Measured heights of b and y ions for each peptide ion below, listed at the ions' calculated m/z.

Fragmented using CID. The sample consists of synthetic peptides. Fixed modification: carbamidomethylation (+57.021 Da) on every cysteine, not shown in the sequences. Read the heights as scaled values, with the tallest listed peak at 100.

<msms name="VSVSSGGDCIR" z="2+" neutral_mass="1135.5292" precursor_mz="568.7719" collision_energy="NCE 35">
<mz_array>175.119 187.108 286.176 288.203 339.155 373.208 382.671 426.187 448.234 460.240 475.722 517.262 519.238 563.261 574.283 620.282 677.304 689.310 764.336 849.341 851.368 950.436 962.425 1037.468</mz_array>
<intensity_array>5 10 4 3 1 22 4 6 12 5 56 5 10 6 1 31 78 5 64 1 100 23 6 6</intensity_array>
<annotation>"y1" "b2" "b3" "y2" "y6^2+" "b4" "y7^2+" "y8^2+" "y3" "b5" "y9^2+" "b6" "y10^2+" "y4" "b7" "y5" "y6" "b8" "y7" "b9" "y8" "y9" "b10" "y10"</annotation>
</msms>

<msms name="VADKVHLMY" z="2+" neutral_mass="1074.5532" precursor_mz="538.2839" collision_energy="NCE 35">
<mz_array>171.113 182.081 282.136 286.140 313.122 325.685 382.227 395.718 414.235 426.206 447.747 453.231 488.750 513.303 563.265 650.362 662.333 763.446 790.428 894.487 905.455 976.492</mz_array>
<intensity_array>11 11 1 6 26 1 46 1 5 6 100 18 28 8 12 27 8 55 6 15 27 9</intensity_array>
<annotation>"b2" "y1" "y4^2+" "b3" "y2" "b6^2+" "b7^2+" "y6^2+" "b4" "y3" "b8^2+" "y7^2+" "y8^2+" "b5" "y4" "b6" "y5" "b7" "y6" "b8" "y7" "y8"</annotation>
</msms>

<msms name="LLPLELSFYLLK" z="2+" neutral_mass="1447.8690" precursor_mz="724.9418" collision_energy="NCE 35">
<mz_array>227.175 260.197 324.228 373.281 437.312 442.268 536.344 563.331 566.355 611.858 668.400 679.439 683.413 766.471 770.445 883.529 913.539 1012.571 1076.603 1125.655 1189.687 1222.708 1302.771 1335.792</mz_array>
<intensity_array>1 1 1 1 1 1 2 1 1 100 1 2 2 2 3 2 1 2 1 1 1 10 2 1</intensity_array>
<annotation>"b2" "y2" "b3" "y3" "b4" "y7^2+" "y4" "y9^2+" "b5" "y10^2+" "y11^2+" "b6" "y5" "b7" "y6" "y7" "b8" "y8" "b9" "y9" "b10" "y10" "b11" "y11"</annotation>
</msms>

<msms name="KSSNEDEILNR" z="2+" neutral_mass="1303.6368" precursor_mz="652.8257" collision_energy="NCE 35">
<mz_array>216.134 289.162 303.166 322.690 331.143 380.203 395.664 402.246 417.209 452.206 501.746 508.748 515.330 545.262 546.252 565.770 588.778 644.373 661.279 759.400 790.321 888.442 903.405 1002.485 1016.490 1089.517 1130.532 1176.549</mz_array>
<intensity_array>2 5 1 1 1 1 1 14 1 1 1 1 19 1 3 1 1 100 8 28 6 13 6 10 5 30 3 53</intensity_array>
<annotation>"b2" "y2" "b3" "y5^2+" "b6^2+" "y6^2+" "b7^2+" "y3" "b4" "b8^2+" "y8^2+" "b9^2+" "y4" "y9^2+" "b5" "b10^2+" "y10^2+" "y5" "b6" "y6" "b7" "y7" "b8" "y8" "b9" "y9" "b10" "y10"</annotation>
</msms>

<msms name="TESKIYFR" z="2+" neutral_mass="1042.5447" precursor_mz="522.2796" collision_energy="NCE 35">
<mz_array>175.119 223.616 231.098 280.158 299.671 318.130 322.187 363.719 407.235 435.224 446.225 471.756 485.251 559.309 598.335 722.372 726.430 813.462 869.440 942.504</mz_array>
<intensity_array>5 1 15 1 1 5 9 4 100 1 7 6 57 13 67 4 12 53 5 1</intensity_array>
<annotation>"y1" "b4^2+" "b2" "b5^2+" "y4^2+" "b3" "y2" "y5^2+" "y6^2+" "b7^2+" "b4" "y7^2+" "y3" "b5" "y4" "b6" "y5" "y6" "b7" "y7"</annotation>
</msms>

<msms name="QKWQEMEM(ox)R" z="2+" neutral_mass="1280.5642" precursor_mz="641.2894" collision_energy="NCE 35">
<mz_array>257.161 286.153 291.622 322.154 350.674 416.195 420.173 443.240 451.197 513.213 554.234 571.299 577.260 582.237 700.341 711.280 831.382 839.339 960.424 1025.418 1107.460 1153.513</mz_array>
<intensity_array>4 1 1 24 1 1 1 13 12 23 16 4 20 25 4 26 2 33 8 100 25 1</intensity_array>
<annotation>"b2" "b4^2+" "y4^2+" "y2" "b5^2+" "b6^2+" "y6^2+" "b3" "y3" "y7^2+" "b8^2+" "b4" "y8^2+" "y4" "b5" "y5" "b6" "y6" "b7" "y7" "b8" "y8"</annotation>
</msms>

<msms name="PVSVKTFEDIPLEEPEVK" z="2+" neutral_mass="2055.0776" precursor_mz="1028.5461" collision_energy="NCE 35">
<mz_array>375.224 383.229 472.277 502.258 511.324 601.319 607.327 612.372 649.330 722.864 728.390 730.362 759.440 773.388 792.911 837.435 841.438 843.446 886.969 888.483 905.959 930.485 940.499 955.493 980.020 1003.509 1053.583 1116.594 1168.610 1213.646 1297.652 1326.730 1444.721 1455.773 1545.768 1584.816 1673.863 1681.868 1772.932 1810.911 1859.964</mz_array>
<intensity_array>1 4 24 1 10 11 1 3 1 1 1 7 7 1 2 11 1 4 5 16 5 20 100 6 3 31 41 66 23 2 24 8 30 21 44 30 10 1 2 4 1</intensity_array>
<annotation>"y3" "b4" "y4" "b9^2+" "b5" "y5" "b11^2+" "b6" "y11^2+" "y12^2+" "b13^2+" "y6" "b7" "y13^2+" "b14^2+" "y14^2+" "b15^2+" "y7" "y15^2+" "b8" "b16^2+" "y16^2+" "y8" "b17^2+" "y17^2+" "b9" "y9" "b10" "y10" "b11" "y11" "b12" "y12" "b13" "y13" "b14" "y14" "b15" "y15" "b16" "y16"</annotation>
</msms>